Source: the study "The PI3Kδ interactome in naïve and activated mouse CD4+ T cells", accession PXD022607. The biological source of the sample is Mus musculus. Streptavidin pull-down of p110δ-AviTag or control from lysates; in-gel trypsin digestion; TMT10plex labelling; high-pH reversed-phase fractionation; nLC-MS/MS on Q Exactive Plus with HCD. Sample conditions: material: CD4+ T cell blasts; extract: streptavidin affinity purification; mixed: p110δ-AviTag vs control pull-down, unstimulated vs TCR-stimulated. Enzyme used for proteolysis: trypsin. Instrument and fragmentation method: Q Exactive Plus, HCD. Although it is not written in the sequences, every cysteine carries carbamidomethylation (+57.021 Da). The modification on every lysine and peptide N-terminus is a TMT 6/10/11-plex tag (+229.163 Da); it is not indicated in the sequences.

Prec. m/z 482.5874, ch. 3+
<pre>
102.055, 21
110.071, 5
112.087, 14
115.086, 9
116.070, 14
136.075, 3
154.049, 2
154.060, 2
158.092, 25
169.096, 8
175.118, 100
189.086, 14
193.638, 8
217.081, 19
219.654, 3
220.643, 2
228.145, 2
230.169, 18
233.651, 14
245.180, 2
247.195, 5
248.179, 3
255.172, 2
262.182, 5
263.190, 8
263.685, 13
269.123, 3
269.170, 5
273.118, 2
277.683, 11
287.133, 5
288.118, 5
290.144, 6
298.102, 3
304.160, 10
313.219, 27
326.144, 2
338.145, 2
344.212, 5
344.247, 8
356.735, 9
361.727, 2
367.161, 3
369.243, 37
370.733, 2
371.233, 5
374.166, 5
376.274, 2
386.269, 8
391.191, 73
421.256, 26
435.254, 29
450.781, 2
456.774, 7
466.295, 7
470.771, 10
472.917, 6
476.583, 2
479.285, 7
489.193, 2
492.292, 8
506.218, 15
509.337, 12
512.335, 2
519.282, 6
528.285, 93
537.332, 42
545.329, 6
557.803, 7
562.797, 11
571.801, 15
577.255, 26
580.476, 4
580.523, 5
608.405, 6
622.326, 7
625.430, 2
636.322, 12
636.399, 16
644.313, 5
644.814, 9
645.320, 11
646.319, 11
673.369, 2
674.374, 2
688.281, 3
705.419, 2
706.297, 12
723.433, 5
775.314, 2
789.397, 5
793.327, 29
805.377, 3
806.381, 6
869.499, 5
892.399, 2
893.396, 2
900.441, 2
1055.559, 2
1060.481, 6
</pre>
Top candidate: RPAVSEADSER, probability 0.99
Modifications: only the fixed ones | Chemical formula: C56[13C]4H101N18[15N]O22 | Calculated monoisotopic mass: 1444.7473 Da | Mass error: -4.8 ppm | Protein: Structure-specific endonuclease subunit SLX1 (Slx1b, Q8BX32)
Assigned peaks: 175.118 = y1, 304.160 = y2, 391.191 = y3, 506.218 = y4, 577.255 = y5, 706.297 = y6, 793.327 = y7, 892.399 = y8, 1060.481 = y10, 386.269 = b1, 193.638 = b1(2+), 277.683 = b3(2+), 370.733 = b5(2+), 869.499 = b6, 435.254 = b6(2+), 470.771 = b7(2+), 1055.559 = b8, 528.285 = b8(2+), 571.801 = b9(2+), 636.322 = b10(2+), 158.092 = y1-NH3, 287.133 = y2-NH3, 374.166 = y3-NH3, 489.193 = y4-NH3, 688.281 = y6-H2O, 775.314 = y7-H2O, 466.295 = b2-NH3, 233.651 = b2-NH3(2+), 537.332 = b3-NH3, 269.170 = b3-NH3(2+), 636.399 = b4-NH3, 723.433 = b5-NH3, 361.727 = b5-H2O(2+), 519.282 = b8-H2O(2+), 562.797 = b9-H2O(2+), 476.583 = parent-H2O(3+), 169.096 = internal-PA, 189.086 = internal-SE-CO, 217.081 = internal-SE, 288.118 = internal-SEA, 102.055 = immonium E, 112.087 = immonium R-NH3, 230.169 = cleaved tag, 893.396 = y8 13C